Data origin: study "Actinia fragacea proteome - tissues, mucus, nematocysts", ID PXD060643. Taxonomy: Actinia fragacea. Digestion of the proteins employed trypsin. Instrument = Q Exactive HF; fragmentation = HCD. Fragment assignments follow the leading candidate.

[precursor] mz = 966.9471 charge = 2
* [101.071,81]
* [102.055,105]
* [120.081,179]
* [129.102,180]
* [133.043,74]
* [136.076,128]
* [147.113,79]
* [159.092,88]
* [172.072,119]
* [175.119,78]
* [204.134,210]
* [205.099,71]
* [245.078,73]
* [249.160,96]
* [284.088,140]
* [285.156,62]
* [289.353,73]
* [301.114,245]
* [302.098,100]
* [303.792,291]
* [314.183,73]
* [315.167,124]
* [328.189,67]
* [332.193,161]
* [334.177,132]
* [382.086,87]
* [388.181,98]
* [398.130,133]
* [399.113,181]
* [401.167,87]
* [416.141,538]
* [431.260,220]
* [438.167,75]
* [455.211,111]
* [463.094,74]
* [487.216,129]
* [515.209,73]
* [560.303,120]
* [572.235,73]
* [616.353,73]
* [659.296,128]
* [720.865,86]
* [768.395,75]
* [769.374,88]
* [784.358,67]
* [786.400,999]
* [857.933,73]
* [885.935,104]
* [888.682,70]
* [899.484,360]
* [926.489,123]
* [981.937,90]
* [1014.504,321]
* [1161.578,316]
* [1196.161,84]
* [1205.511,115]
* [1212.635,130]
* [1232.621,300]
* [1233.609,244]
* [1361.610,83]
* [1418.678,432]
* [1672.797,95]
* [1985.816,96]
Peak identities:
147.113 → y1
204.134 → y2
332.193 → y3
431.260 → y4
560.303 → y5
786.400 → y7
899.484 → y8
1014.504 → y9
1161.578 → y10
1232.621 → y11
1418.678 → y13
172.072 → b2
301.114 → b3
416.141 → b4
515.209 → b5
572.235 → b6
129.102 → y1-H2O
314.183 → y3-H2O
315.167 → y3-NH3
768.395 → y7-H2O
769.374 → y7-NH3
284.088 → b3-NH3
398.130 → b4-H2O
399.113 → b4-NH3
487.216 → a5
245.078 → internal ED
285.156 → internal VQG
302.098 → internal GED
401.167 → internal GEDV
455.211 → internal DLPE
101.071 → immonium Q
102.055 → immonium E
120.081 → immonium F
Proposed peptide: NGEDVGEAFDLPEEVQGK
Conf.: 99%
Calculated mass: 1931.8749 Da
Mass error: +2.5 ppm
Intensity explained: 68%
Backbone bonds with an ion: 15 of 17
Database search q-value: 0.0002
Protein match: Heterogeneous nuclear ribonucleoprotein U-like protein 1 (LOC116303734, A0A6P8IS67)
Residues: 347-364
Precursor neutral mass: 1931.880 Da